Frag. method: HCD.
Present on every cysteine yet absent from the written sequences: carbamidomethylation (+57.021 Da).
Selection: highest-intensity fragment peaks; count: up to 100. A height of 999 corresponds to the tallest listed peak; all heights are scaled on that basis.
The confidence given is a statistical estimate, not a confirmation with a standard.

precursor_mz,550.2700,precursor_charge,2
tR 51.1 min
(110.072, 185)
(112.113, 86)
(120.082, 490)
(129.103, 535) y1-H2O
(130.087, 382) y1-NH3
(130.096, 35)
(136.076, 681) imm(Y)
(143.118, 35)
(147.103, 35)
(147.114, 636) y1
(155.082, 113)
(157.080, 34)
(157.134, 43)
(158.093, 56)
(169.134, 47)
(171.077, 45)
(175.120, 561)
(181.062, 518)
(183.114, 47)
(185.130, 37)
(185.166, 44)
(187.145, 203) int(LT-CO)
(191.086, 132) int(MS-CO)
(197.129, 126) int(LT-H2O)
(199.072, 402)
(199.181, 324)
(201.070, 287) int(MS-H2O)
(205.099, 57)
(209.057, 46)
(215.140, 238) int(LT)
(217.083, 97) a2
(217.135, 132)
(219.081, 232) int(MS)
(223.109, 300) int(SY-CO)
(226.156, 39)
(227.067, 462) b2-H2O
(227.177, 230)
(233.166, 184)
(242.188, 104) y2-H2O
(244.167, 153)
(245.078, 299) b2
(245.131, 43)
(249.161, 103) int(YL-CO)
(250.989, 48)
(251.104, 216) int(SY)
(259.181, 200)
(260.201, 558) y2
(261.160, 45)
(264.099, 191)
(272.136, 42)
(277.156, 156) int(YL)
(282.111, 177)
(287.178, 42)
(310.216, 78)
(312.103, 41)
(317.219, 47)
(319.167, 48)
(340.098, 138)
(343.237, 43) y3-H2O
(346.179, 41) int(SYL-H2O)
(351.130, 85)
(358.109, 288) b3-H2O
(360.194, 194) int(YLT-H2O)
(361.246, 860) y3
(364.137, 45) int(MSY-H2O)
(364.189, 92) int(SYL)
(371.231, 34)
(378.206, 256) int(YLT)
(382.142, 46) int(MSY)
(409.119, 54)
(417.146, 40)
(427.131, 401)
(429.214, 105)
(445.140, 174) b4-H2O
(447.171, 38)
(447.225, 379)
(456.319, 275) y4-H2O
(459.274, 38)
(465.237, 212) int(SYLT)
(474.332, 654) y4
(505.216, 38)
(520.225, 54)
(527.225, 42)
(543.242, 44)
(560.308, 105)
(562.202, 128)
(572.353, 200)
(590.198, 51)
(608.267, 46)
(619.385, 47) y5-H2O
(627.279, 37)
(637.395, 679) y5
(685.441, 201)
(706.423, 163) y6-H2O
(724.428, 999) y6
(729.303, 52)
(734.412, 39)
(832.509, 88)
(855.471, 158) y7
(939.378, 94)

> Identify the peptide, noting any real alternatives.
* EDMSYLTLK [0.99]

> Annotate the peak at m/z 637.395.
The peak at m/z 637.395 belongs to y5, i.e. the last 5 residues (YLTLK), charge 1+.

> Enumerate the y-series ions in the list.
y1, y2, y3, y4, y5, y6 and y7.

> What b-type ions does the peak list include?
b2.

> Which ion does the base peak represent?
The peak at m/z 724.428 is the ion y6, which here means the last 6 residues (SYLTLK), charge 1+.